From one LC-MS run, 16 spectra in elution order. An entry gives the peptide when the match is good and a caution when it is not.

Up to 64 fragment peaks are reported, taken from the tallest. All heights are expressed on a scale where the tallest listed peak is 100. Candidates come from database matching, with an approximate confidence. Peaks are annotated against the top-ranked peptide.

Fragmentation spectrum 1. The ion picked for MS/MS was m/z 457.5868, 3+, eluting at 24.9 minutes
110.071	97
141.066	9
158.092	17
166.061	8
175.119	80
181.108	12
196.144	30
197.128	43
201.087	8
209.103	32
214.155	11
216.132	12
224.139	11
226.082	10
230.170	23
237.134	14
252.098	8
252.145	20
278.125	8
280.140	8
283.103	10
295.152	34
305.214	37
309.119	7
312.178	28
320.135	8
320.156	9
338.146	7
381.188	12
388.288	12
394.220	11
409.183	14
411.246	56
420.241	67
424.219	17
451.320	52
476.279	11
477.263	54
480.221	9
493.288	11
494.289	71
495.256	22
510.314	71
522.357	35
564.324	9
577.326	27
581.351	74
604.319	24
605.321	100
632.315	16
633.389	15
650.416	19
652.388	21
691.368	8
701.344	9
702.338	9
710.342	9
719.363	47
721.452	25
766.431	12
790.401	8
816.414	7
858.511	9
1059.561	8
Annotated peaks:
* 110.071 = Imm-H
* 158.092 = y1-NH3
* 175.119 = y1
* 237.134 = VH internal
* 295.152 = y2-NH3
* 305.214 = intact tag
* 312.178 = y2
* 394.220 = y3-NH3
* 411.246 = y3
* 420.241 = b1
* 477.263 = b2
* 493.288 = y4-NH3
* 510.314 = y4
* 564.324 = y5-NH3
* 577.326 = a3
* 581.351 = y5
* 605.321 = b3
* 652.388 = y6
* 691.368 = a4
* 702.338 = b4-NH3
* 719.363 = b4
* 766.431 = y7
* 790.401 = b5
Call: (+304.21)-N(+0.98)GQNAAVVHR [99%]
Bond coverage: 9 of 9
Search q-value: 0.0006
Protein: Torsin-1A-interacting protein 1 (Tor1aip1, Q921T2)
Location: 483-492
Protein's organism: Mus musculus
Neutral mass: 1369.739 Da

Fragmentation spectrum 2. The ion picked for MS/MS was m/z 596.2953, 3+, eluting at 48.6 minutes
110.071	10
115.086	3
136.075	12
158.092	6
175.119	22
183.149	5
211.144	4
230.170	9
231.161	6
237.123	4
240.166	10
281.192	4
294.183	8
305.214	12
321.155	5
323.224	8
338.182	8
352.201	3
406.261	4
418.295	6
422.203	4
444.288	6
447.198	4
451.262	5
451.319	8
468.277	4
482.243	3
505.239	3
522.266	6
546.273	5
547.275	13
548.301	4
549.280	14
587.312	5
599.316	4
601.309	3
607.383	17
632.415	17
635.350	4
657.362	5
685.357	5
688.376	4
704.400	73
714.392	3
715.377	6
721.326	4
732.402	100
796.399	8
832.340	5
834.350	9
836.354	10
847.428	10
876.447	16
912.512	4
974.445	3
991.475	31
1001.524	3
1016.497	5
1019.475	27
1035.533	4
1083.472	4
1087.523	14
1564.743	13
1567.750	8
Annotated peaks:
* 136.075 = Imm-Y
* 158.092 = y1-NH3
* 175.119 = y1
* 231.161 = b1(2+)
* 305.214 = intact tag
* 321.155 = y2-NH3
* 338.182 = y2
* 422.203 = y3-NH3
* 522.266 = y4-CH4SO
* 601.309 = b8(2+)
* 635.350 = y5-CH4SO
* 704.400 = b3
* 732.402 = y6-CH4SO
* 796.399 = y6
* 847.428 = y7-CH4SO
* 876.447 = b5
* 974.445 = b6-NH3
* 991.475 = b6
* 1019.475 = y9-CH4SO
* 1083.472 = y9
Call: (+304.21)-RQN(+0.98)GDDPLM(+15.99)TYR [99%]
Bond coverage: 7 of 11
Protein: Prelamin-A/C (Lmna, P48678)
Location: 471-482
Protein's organism: Mus musculus
Neutral mass: 1785.864 Da

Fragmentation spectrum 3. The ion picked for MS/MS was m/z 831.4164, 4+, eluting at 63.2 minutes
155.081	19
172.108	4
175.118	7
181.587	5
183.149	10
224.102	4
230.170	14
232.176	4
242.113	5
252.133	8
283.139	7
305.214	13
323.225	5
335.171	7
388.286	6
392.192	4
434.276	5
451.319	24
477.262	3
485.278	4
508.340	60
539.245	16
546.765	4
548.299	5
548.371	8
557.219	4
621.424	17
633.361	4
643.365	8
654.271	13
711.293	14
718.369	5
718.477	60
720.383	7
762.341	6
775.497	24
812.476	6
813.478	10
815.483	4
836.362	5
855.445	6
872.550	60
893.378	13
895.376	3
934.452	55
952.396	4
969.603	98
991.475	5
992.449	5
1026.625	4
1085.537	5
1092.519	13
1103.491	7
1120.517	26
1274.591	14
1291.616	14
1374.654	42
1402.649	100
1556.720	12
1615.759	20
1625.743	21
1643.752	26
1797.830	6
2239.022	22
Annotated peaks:
* 155.081 = PG internal
* 224.102 = PGS-H2O internal
* 242.113 = PGS internal
* 252.133 = PGP internal
* 283.139 = PGQ internal
* 305.214 = intact tag
* 451.319 = y1
* 477.262 = b2
* 508.340 = y2
* 539.245 = PGPTGE internal
* 557.219 = PTGEN(+0.98)G internal
* 621.424 = y3
* 633.361 = b3
* 718.477 = y4
* 775.497 = y5
* 872.550 = y6
* 934.452 = b6
* 969.603 = y7
* 991.475 = b7
* 1026.625 = y8
* 1092.519 = a8
* 1103.491 = b8-NH3
* 1120.517 = b8
* 1274.591 = b10
* 1374.654 = a11
* 1402.649 = b11
* 1556.720 = b13
* 1615.759 = a14
* 1625.743 = b14-H2O
* 1643.752 = b14
* 1797.830 = b16
Call: (+304.21)-GDRGEDGEPGQPGSPGPTGEN(+0.98)GPPGPLGK(+304.21) [90%]
Bond coverage: 18 of 28
Protein: Collagen alpha-2(XI) chain (Col11a2, Q64739)
Location: 1291-1319
Protein's organism: Mus musculus
Neutral mass: 3321.636 Da

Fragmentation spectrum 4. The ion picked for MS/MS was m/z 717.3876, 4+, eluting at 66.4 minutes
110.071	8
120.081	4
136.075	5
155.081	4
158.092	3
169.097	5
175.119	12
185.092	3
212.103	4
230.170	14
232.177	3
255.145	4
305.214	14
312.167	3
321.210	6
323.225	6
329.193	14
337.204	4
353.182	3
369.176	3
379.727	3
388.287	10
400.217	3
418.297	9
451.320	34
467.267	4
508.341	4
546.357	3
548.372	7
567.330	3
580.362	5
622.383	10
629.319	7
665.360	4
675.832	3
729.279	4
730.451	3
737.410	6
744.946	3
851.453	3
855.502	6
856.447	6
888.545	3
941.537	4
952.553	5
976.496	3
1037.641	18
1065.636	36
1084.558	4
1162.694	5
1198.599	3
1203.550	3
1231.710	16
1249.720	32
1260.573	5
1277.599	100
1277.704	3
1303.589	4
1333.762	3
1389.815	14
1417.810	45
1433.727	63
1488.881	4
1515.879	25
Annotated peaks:
* 212.103 = PGG internal
* 305.214 = intact tag
* 353.182 = PSPA internal
* 379.727 = b4(2+)
* 451.320 = y1
* 622.383 = y3
* 675.832 = y12(2+)
* 737.410 = y4
* 851.453 = y5
* 855.502 = b5
* 952.553 = b6
* 1037.641 = a7
* 1065.636 = b7
* 1162.694 = b8
* 1231.710 = b9-H2O
* 1249.720 = b9
* 1389.815 = a11
* 1417.810 = b11
Call: (+304.21)-RPAEPPLPSPAVPGGGSGSNN(+0.98)GNK(+304.21) [98%]
Bond coverage: 12 of 23
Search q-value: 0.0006
Neutral mass: 2865.521 Da

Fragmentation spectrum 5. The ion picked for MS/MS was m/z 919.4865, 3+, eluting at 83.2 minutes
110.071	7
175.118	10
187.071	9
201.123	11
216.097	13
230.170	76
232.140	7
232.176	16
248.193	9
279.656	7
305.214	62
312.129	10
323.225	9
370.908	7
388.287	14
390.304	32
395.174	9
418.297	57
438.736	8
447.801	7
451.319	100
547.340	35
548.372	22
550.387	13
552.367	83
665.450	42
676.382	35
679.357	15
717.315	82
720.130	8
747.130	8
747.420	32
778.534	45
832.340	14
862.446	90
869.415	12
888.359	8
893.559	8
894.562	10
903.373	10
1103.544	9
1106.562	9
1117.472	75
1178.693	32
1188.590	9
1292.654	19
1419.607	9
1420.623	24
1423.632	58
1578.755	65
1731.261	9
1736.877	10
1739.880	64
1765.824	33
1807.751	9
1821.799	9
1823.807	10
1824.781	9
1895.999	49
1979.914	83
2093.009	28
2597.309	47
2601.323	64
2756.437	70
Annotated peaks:
* 305.214 = intact tag
* 390.304 = a1
* 418.297 = b1
* 451.319 = y1
* 547.340 = b2
* 552.367 = y2
* 665.450 = y3
* 676.382 = b3
* 747.420 = b4
* 778.534 = y4
* 862.446 = b5
* 893.559 = y5
* 1178.693 = y8
* 1578.755 = b12
* 2756.437 = precursor
Call: (+304.21)-IEEAN(+0.98)GRETTGDGEVDLLTK(+304.21) [90%]
Bond coverage: 11 of 19
Protein: ATP-binding cassette sub-family F member 2 (Abcf2, Q99LE6)
Location: 44-63
Protein's organism: Mus musculus
Neutral mass: 2755.438 Da

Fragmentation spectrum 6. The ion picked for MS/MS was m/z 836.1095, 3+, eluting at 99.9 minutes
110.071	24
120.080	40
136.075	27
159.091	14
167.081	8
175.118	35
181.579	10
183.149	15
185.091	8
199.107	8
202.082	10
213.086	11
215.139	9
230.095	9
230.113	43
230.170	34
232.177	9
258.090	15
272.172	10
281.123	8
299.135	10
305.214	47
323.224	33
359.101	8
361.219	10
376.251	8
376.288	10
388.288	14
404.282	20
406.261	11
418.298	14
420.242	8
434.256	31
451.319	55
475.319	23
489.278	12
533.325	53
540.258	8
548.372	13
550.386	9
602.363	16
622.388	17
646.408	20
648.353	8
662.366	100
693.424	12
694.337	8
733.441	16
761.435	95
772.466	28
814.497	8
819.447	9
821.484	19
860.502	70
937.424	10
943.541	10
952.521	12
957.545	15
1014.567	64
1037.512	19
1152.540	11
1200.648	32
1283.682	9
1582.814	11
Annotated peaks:
* 159.091 = Imm-W
* 167.081 = PS-H2O internal
* 175.118 = y1
* 185.091 = PS internal
* 202.082 = SN internal
* 281.123 = PSN-H2O internal
* 299.135 = PSN internal
* 305.214 = intact tag
* 361.219 = y3
* 406.261 = a1
* 434.256 = b1
* 489.278 = y5
* 533.325 = b2
* 602.363 = y6
* 662.366 = b3
* 733.441 = a4
* 761.435 = b4
* 772.466 = y8
* 860.502 = b5
* 1014.567 = y11
* 1200.648 = y12
* 1283.682 = y13-CH4SO
Call: (+304.21)-EVEVVPSNM(+15.99)WGGQGLLGASVR via the M+1 peak [75%]; (+304.21)-EVEVVP(+15.99)SNMWGGQGLLGASVR via the M+1 peak [20%]
The fragments leave the site open.
Protein: Golgi reassembly-stacking protein 1 (Gorasp1, Q91X51)
Location: 80-100
Protein's organism: Mus musculus
Neutral mass: 2505.307 Da (M+1 peak)

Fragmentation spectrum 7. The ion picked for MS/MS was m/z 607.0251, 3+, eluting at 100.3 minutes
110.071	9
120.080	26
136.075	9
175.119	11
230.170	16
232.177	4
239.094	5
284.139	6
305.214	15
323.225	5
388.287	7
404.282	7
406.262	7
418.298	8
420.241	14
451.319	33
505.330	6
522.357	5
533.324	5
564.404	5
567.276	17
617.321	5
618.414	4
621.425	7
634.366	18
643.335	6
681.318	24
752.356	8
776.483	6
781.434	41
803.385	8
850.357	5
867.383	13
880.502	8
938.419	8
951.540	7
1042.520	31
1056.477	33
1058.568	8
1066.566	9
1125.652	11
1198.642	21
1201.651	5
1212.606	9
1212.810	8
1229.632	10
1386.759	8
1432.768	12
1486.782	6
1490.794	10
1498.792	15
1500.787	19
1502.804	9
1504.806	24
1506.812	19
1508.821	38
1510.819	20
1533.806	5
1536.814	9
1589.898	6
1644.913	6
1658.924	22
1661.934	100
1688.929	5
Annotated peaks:
* 305.214 = intact tag
* 406.262 = b1
* 451.319 = y1
* 505.330 = b2
* 522.357 = y2
* 618.414 = b3
* 621.425 = y3
* 1198.642 = b8
* 1201.651 = y8
Call: (+304.21)-TVIVNMVDVAK(+304.21) with a sodium ion in place of a proton (+21.982 Da) (unlocalised) [40%]
Neutral mass: 1818.053 Da

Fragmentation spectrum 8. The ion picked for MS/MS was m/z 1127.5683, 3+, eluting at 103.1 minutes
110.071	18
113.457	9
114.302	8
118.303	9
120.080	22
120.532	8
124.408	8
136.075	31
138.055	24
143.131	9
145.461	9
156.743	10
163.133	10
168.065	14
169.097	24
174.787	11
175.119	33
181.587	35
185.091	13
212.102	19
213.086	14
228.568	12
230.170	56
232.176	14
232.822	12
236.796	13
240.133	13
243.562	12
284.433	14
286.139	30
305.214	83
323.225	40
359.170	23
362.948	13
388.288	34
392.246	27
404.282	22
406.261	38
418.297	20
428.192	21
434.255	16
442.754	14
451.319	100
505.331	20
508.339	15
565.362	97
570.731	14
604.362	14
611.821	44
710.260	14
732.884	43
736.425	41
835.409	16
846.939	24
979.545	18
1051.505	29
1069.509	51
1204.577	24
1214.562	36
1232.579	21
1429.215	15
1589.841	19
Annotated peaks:
* 120.080 = Imm-F
* 136.075 = Imm-Y
* 240.133 = PAA internal
* 286.139 = N(+0.98)GL internal
* 305.214 = intact tag
* 359.170 = PNF internal
* 406.261 = a1
* 434.255 = b1
* 451.319 = y1
* 508.339 = y2
* 565.362 = y3
* 736.425 = y6
* 835.409 = b5
* 979.545 = y9
* 1051.505 = b7-H2O
* 1069.509 = b7
* 1204.577 = a8
* 1214.562 = b8-H2O
* 1232.579 = b8
Call: (+304.21)-EQESGFSYPNFSIPAAN(+0.98)GLSSGVGGGGGK(+304.21) [70%]; (+304.21)-EQESGFSYPN(+0.98)FSIPAANGLSSGVGGGGGK(+304.21) [20%]
Protein: Nuclear pore complex protein Nup153 (Nup153, E9Q3G8)
Location: 419-447
Protein's organism: Mus musculus
Neutral mass: 3379.683 Da

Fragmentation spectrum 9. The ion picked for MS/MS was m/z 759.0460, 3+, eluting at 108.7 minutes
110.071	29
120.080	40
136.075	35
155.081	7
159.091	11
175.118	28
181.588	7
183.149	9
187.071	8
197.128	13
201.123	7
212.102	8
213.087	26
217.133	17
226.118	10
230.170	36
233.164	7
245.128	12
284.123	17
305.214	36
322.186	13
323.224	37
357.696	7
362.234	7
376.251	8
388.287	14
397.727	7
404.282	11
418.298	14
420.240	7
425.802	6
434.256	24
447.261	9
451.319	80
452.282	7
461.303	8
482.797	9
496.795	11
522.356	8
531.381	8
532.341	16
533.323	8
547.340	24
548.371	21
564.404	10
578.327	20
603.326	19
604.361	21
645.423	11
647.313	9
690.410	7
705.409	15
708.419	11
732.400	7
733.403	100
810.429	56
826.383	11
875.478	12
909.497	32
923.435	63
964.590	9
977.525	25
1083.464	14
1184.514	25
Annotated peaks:
* 120.080 = Imm-F
* 175.118 = y1
* 226.118 = y3(2+)
* 284.123 = GEP internal
* 305.214 = intact tag
* 322.186 = y2
* 434.256 = b1
* 547.340 = b2
* 604.361 = b3
* 705.409 = a4
* 733.403 = b4
* 826.383 = y6
* 923.435 = y7
* 977.525 = b6
* 1083.464 = y8
* 1184.514 = y9
Call: (+304.21)-ELGEPFLTC(+57.02)PNFNEFR via the M+1 peak [99%]
Bond coverage: 12 of 15
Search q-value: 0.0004
Protein: Paternally-expressed gene 3 protein (Peg3, Q3URU2)
Location: 496-511
Protein's organism: Mus musculus
Neutral mass: 2274.116 Da (M+1 peak)

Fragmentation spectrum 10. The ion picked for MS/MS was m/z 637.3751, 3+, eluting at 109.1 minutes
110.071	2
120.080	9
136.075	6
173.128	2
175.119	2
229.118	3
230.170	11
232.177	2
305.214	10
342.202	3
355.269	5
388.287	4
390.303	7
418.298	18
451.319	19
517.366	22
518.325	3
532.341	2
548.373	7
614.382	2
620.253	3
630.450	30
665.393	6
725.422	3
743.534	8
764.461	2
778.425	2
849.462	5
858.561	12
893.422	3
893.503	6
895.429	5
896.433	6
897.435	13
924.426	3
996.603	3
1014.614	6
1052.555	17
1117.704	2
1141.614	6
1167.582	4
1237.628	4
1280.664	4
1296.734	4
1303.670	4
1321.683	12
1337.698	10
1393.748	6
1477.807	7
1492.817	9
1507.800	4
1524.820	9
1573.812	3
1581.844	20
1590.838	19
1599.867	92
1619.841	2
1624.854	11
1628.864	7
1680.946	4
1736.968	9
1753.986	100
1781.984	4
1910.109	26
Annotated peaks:
* 136.075 = Imm-Y
* 305.214 = intact tag
* 342.202 = LLD internal
* 390.303 = a1
* 418.298 = b1
* 451.319 = y1
* 517.366 = b2
* 614.382 = y2
* 630.450 = b3
* 743.534 = b4
* 858.561 = b5
* 1014.614 = b7-H2O
* 1052.555 = y6
* 1167.582 = y7
* 1280.664 = y8
* 1296.734 = b9
* 1393.748 = y9
* 1492.817 = y10
* 1910.109 = precursor
Call: (+304.21)-IVLLDSSLEYK(+304.21) with a sodium ion in place of a proton (+21.982 Da) (unlocalised) [90%]
Protein: T-complex protein 1 subunit gamma (Cct3, P80318)
Location: 238-248
Protein's organism: Mus musculus
Neutral mass: 1909.103 Da

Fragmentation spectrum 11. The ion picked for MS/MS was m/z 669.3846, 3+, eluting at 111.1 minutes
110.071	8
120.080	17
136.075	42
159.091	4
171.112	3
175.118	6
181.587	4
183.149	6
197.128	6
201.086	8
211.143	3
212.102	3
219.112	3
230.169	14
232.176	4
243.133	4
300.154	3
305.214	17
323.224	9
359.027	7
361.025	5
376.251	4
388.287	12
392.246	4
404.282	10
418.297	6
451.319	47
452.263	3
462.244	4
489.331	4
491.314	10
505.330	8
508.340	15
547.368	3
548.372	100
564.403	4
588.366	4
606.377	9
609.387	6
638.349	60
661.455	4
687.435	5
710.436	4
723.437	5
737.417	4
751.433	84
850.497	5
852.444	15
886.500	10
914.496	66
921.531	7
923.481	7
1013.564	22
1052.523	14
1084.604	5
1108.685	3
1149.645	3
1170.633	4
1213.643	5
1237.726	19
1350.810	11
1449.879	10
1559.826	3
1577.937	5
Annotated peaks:
* 136.075 = Imm-Y
* 171.112 = VA internal
* 183.149 = IP-CO internal
* 201.086 = AE internal
* 211.143 = IP internal
* 300.154 = VAE internal
* 305.214 = intact tag
* 392.246 = b1
* 451.319 = y1
* 452.263 = y5-H2O(2+)
* 491.314 = b2
* 548.372 = y2
* 638.349 = b3
* 661.455 = y3
* 687.435 = b4-CH4SO
* 723.437 = a4
* 751.433 = b4
* 850.497 = b5-CH4SO
* 886.500 = a5
* 914.496 = b5
* 921.531 = y5
* 1013.564 = b6
* 1084.604 = b7
* 1149.645 = b8-CH4SO
* 1213.643 = b8
Call: (+304.21)-SVM(+15.99)LYVAEMIPK(+304.21) via the M+1 peak [99%]
Bond coverage: 11 of 11
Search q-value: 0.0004
Neutral mass: 2005.132 Da (M+1 peak)

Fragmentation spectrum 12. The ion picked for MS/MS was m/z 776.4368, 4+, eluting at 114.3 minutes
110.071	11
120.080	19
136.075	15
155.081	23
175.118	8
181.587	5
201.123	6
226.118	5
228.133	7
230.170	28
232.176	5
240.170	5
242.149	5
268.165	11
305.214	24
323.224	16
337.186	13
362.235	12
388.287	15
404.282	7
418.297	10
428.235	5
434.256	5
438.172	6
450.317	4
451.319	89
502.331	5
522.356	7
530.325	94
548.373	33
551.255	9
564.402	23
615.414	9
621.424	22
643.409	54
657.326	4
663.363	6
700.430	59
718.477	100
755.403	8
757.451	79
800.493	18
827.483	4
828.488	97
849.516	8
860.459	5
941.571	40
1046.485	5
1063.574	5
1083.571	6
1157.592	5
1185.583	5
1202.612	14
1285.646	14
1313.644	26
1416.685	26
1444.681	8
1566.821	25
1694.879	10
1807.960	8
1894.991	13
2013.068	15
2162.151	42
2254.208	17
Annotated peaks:
* 155.081 = PG internal
* 201.123 = IS internal
* 228.133 = NL internal
* 242.149 = IQ internal
* 268.165 = LPG internal
* 305.214 = intact tag
* 362.235 = b1
* 451.319 = y1
* 502.331 = a3
* 530.325 = b3
* 564.402 = y2
* 615.414 = a4
* 621.424 = y3
* 643.409 = b4
* 700.430 = b5
* 718.477 = y4
* 755.403 = y11(2+)
* 757.451 = b6
* 800.493 = a7
* 828.488 = b7
* 849.516 = y5
* 941.571 = b8
* 1566.821 = y12
* 1694.879 = y13
* 1807.960 = y14
* 1894.991 = y15
* 2013.068 = b19
* 2162.151 = y18
* 2254.208 = b21
Call: (+304.21)-GPAIGGALPGISIQGPEGNLQMPGIK(+304.21) with a sodium ion in place of a proton (+21.982 Da) (unlocalised) [90%]
Protein: AHNAK nucleoprotein (Ahnak, E9Q616)
Location: 5253-5278
Protein's organism: Mus musculus
Neutral mass: 3101.718 Da

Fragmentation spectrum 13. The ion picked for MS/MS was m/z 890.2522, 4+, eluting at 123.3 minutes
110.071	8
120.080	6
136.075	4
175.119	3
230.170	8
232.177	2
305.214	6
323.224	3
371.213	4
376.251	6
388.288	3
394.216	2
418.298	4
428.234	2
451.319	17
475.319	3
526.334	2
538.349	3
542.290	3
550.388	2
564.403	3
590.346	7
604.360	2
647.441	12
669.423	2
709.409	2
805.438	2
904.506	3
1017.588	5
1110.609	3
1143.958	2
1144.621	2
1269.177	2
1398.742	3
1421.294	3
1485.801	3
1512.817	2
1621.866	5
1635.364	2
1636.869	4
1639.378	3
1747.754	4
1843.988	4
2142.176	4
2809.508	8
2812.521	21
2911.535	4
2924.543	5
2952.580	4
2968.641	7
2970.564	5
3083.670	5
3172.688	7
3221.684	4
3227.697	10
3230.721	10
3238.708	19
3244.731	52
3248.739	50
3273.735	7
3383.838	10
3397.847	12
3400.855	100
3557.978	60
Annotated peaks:
* 136.075 = Imm-Y
* 305.214 = intact tag
* 376.251 = b1
* 451.319 = y1
* 475.319 = b2
* 550.388 = y2
* 590.346 = b3
* 647.441 = y3
* 709.409 = b10(2+)
* 805.438 = b5
* 904.506 = b6
* 1017.588 = b7
* 2911.535 = b24
* 2968.641 = y24
* 3083.670 = y25
* 3557.978 = precursor
Call: (+304.21)-AVDQSVLLMRPEAELSAATVYNLLPVK(+304.21) with a sodium ion in place of a proton (+21.982 Da); the site is not settled [40%]
Neutral mass: 3556.980 Da

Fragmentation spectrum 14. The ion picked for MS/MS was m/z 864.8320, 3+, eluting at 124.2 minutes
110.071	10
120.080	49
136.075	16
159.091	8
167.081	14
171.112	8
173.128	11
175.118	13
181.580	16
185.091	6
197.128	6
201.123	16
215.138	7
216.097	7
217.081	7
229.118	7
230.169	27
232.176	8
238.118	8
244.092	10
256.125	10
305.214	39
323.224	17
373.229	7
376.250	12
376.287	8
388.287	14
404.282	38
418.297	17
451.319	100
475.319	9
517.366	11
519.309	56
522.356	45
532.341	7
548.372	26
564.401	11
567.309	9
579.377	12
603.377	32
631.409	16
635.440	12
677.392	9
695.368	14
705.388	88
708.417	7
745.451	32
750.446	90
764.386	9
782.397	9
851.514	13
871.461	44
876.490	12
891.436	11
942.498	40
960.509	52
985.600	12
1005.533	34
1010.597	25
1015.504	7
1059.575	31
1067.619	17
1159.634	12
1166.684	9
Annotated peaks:
* 120.080 = Imm-F
* 305.214 = intact tag
* 376.250 = b1
* 451.319 = y1
* 475.319 = b2
* 522.356 = y2
* 532.341 = b3
* 603.377 = b4
* 635.440 = y3
* 750.446 = b5
* 851.514 = y5
* 1010.597 = b7
* 1067.619 = b8
* 1166.684 = b9
Call: (+304.21)-AVGAFLFGVSASQSLTDIAK(+304.21) via the M+2 peak [99%]
Bond coverage: 12 of 19
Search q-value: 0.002
Protein: Phospholipid phosphatase 1 (Plpp1, Q61469)
Location: 101-120
Protein's organism: Mus musculus
Neutral mass: 2591.474 Da (M+2 peak)

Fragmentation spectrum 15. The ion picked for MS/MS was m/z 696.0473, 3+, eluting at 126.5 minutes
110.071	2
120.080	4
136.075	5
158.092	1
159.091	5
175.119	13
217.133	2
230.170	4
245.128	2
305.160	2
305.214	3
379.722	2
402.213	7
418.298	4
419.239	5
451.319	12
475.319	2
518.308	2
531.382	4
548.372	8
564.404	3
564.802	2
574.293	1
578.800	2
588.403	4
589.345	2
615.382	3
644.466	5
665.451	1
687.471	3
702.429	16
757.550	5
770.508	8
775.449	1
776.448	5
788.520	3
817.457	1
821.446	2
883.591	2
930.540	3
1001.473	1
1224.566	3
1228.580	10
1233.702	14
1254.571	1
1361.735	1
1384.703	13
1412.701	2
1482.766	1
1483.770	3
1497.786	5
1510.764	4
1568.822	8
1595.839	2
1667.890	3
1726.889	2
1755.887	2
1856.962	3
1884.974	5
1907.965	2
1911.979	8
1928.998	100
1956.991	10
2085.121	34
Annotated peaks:
* 120.080 = Imm-F
* 158.092 = y1-NH3
* 159.091 = Imm-W
* 175.119 = y1
* 305.160 = y2-NH3
* 305.214 = intact tag
* 402.213 = y3-NH3
* 419.239 = y3
* 518.308 = y4
* 589.345 = y5
* 702.429 = y6
* 817.457 = y7
* 821.446 = b4
* 930.540 = y8
* 1384.703 = b9
* 1497.786 = b10
* 1568.822 = b11
* 1595.839 = y14
* 1667.890 = b12
Call: (+304.21)-WTQTLAELDLAVPFR + a sodium ion in place of a proton (+21.982 Da) (site open) [90%]
Protein: Nuclear migration protein nudC (Nudc, O35685)
Location: 175-189
Protein's organism: Mus musculus
Neutral mass: 2085.120 Da

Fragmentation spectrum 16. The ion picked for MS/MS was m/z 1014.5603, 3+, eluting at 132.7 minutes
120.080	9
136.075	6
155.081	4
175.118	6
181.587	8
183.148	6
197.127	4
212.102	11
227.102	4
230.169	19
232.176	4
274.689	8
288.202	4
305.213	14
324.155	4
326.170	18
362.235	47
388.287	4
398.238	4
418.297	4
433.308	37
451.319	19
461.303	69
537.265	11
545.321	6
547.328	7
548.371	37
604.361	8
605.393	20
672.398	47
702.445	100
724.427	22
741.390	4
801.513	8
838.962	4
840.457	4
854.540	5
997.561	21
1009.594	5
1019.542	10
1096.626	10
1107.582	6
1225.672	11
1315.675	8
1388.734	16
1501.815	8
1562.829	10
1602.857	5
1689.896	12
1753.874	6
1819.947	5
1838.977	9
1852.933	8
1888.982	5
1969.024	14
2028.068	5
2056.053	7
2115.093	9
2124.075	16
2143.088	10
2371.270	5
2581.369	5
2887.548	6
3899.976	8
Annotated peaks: no ion series assigned
Call: none found
Neutral mass: 3040.659 Da

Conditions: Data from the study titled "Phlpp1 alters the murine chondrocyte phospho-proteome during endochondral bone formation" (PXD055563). The sample comes from Mus musculus. The study asks whether the phosphatases Phlpp1 and Phlpp2 regulate endochondral ossification and how their loss changes chondrocyte signaling. Chondrocytes from wild type, Phlpp1-/-, Phlpp2-/- and Phlpp1/2 double knockout mice were profiled by TMTpro-multiplexed total and phospho-proteomics, alongside transcriptomics. Experimental condition: material: chondrocytes; extract: total protein (unenriched); fraction: 02. Cleaved with trypsin. Analysis was carried out on Orbitrap Fusion Lumos.